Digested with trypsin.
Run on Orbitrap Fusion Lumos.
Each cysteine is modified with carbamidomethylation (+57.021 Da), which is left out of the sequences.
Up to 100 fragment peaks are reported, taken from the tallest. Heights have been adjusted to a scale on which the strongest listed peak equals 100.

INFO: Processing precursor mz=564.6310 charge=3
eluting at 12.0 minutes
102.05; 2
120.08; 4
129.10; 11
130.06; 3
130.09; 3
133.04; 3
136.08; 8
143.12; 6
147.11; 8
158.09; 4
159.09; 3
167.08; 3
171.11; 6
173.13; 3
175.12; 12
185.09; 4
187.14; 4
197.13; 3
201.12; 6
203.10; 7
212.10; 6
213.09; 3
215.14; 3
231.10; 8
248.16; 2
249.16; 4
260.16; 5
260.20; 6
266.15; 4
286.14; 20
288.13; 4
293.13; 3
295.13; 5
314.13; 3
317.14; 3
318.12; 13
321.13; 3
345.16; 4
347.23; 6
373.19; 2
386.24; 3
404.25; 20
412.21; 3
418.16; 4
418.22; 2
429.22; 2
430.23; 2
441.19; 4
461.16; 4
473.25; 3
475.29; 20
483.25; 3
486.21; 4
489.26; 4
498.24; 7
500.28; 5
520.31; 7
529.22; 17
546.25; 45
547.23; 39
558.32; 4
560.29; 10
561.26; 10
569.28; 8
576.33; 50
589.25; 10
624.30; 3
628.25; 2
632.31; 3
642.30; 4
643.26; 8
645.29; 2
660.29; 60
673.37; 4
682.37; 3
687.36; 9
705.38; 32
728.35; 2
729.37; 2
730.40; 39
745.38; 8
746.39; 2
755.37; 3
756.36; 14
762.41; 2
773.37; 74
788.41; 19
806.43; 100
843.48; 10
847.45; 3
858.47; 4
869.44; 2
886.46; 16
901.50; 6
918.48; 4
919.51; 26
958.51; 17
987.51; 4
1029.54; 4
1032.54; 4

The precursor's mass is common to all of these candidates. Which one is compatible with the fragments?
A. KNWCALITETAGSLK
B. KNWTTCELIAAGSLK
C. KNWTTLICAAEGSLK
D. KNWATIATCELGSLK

Choice A, KNWCALITETAGSLK. Matching the b and y ions to the spectrum gives 16 for A, 6 for B, 5 for C and 5 for D.

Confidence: secure, 99%
Ion assignments: E immonium 102.05, y1-H2O 129.10, y1-NH3 130.09, C(cam) immonium 133.04, y1 147.11, W immonium 159.09, int. SL-CO 173.13, int. IT-CO 187.14, int. IT-H2O 197.13, int. SL 201.12, int. TE-CO 203.10, int. TE-H2O 213.09, int. IT 215.14, int. TE 231.10, y2 260.20, b4++ 295.13, int. TAGS 317.14, int. CAL 345.16, y3 347.23, y4-H2O 386.24, y4 404.25, int. WCA 418.16, b3 429.22, y5 475.29, y6-H2O 558.32, a4 561.26, y6 576.33, b4 589.25, b5-NH3 643.26, b5 660.29, y7-H2O 687.36, y7 705.38, a6 745.38, b6-H2O 755.37, b6-NH3 756.36, b6 773.37, y8-H2O 788.41, y8 806.43, a7 858.47, b7-NH3 869.44, b7 886.46, y9-H2O 901.50, y9 919.51, b8 987.51